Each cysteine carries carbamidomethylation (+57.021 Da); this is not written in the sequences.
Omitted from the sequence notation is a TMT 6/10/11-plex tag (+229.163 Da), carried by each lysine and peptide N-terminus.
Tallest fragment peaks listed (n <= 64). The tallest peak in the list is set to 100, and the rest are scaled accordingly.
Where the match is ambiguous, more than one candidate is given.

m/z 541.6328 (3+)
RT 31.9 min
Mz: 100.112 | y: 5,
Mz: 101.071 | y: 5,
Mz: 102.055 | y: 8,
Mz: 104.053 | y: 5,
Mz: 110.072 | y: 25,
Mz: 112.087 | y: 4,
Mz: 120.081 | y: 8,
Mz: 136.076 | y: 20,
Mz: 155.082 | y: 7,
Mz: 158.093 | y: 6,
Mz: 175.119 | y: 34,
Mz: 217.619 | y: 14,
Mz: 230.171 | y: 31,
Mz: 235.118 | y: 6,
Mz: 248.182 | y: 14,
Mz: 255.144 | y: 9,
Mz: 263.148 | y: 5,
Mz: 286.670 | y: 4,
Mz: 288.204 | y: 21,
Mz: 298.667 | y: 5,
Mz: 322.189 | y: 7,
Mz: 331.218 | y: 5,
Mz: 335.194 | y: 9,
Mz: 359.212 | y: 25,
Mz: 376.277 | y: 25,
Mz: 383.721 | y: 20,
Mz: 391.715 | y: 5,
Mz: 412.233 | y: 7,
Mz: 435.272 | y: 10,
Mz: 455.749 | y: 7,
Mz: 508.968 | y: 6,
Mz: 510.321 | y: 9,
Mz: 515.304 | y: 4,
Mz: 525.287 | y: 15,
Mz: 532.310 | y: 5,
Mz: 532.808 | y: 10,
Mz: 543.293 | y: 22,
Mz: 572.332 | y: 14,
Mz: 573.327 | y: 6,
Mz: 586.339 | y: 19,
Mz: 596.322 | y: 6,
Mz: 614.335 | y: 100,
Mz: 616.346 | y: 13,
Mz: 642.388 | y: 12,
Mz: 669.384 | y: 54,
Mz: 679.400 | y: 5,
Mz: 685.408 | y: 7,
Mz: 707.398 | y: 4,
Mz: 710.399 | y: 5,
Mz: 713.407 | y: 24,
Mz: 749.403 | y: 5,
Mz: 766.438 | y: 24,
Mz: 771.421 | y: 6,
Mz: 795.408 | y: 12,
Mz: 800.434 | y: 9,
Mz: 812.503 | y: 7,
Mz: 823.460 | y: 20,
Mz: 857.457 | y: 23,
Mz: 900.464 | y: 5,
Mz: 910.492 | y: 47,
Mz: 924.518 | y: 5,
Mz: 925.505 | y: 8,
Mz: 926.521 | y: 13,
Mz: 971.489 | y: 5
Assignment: EPSAVSGPPHLFR - 99%
Modifications: only the fixed ones | Explained intensity: 70% | Bond coverage: 11 of 12 | Stretches of unproven order: P2-S3
Fragment assignments:
Mz: 100.112 | y: 5 | label: ?,
Mz: 101.071 | y: 5 | label: ?,
Mz: 102.055 | y: 8 | label: imm(E),
Mz: 104.053 | y: 5 | label: ?,
Mz: 110.072 | y: 25 | label: imm(H),
Mz: 112.087 | y: 4 | label: imm(R-NH3),
Mz: 120.081 | y: 8 | label: imm(F),
Mz: 136.076 | y: 20 | label: ?,
Mz: 155.082 | y: 7 | label: internal GP,
Mz: 158.093 | y: 6 | label: y1-NH3,
Mz: 175.119 | y: 34 | label: y1,
Mz: 217.619 | y: 14 | label: ?,
Mz: 230.171 | y: 31 | label: whole tag,
Mz: 235.118 | y: 6 | label: internal PH,
Mz: 248.182 | y: 14 | label: ?,
Mz: 255.144 | y: 9 | label: ?,
Mz: 263.148 | y: 5 | label: ?,
Mz: 286.670 | y: 4 | label: y4 2+,
Mz: 288.204 | y: 21 | label: ?,
Mz: 298.667 | y: 5 | label: ?,
Mz: 322.189 | y: 7 | label: y2,
Mz: 331.218 | y: 5 | label: a1,
Mz: 335.194 | y: 9 | label: y5 2+,
Mz: 359.212 | y: 25 | label: b1,
Mz: 376.277 | y: 25 | label: ?,
Mz: 383.721 | y: 20 | label: y6 2+,
Mz: 391.715 | y: 5 | label: ?,
Mz: 412.233 | y: 7 | label: y7 2+,
Mz: 435.272 | y: 10 | label: y3,
Mz: 455.749 | y: 7 | label: y8 2+,
Mz: 508.968 | y: 6 | label: ?,
Mz: 510.321 | y: 9 | label: ?,
Mz: 515.304 | y: 4 | label: a3,
Mz: 525.287 | y: 15 | label: b3-H2O,
Mz: 532.310 | y: 5 | label: ?,
Mz: 532.808 | y: 10 | label: ?,
Mz: 543.293 | y: 22 | label: b3,
Mz: 572.332 | y: 14 | label: y4,
Mz: 573.327 | y: 6 | label: ?,
Mz: 586.339 | y: 19 | label: a4,
Mz: 596.322 | y: 6 | label: b4-H2O,
Mz: 614.335 | y: 100 | label: b4,
Mz: 616.346 | y: 13 | label: ?,
Mz: 642.388 | y: 12 | label: ?,
Mz: 669.384 | y: 54 | label: y5,
Mz: 679.400 | y: 5 | label: ?,
Mz: 685.408 | y: 7 | label: a5,
Mz: 707.398 | y: 4 | label: ?,
Mz: 710.399 | y: 5 | label: ?,
Mz: 713.407 | y: 24 | label: b5,
Mz: 749.403 | y: 5 | label: y6-NH3,
Mz: 766.438 | y: 24 | label: y6,
Mz: 771.421 | y: 6 | label: ?,
Mz: 795.408 | y: 12 | label: ?,
Mz: 800.434 | y: 9 | label: b6,
Mz: 812.503 | y: 7 | label: ?,
Mz: 823.460 | y: 20 | label: y7,
Mz: 857.457 | y: 23 | label: b7,
Mz: 900.464 | y: 5 | label: ?,
Mz: 910.492 | y: 47 | label: y8,
Mz: 924.518 | y: 5 | label: ?,
Mz: 925.505 | y: 8 | label: ?,
Mz: 926.521 | y: 13 | label: ?,
Mz: 971.489 | y: 5 | label: ?

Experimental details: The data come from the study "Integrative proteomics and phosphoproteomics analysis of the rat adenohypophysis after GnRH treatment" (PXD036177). Species of origin: Rattus norvegicus. Recorded for this sample: material: adenohypophysis; multiplexed conditions: negative control and GnRH (gonadorelin) treated. The peptides come from proteins digested with trypsin. MS instrument: Q Exactive HF | fragmentation: HCD.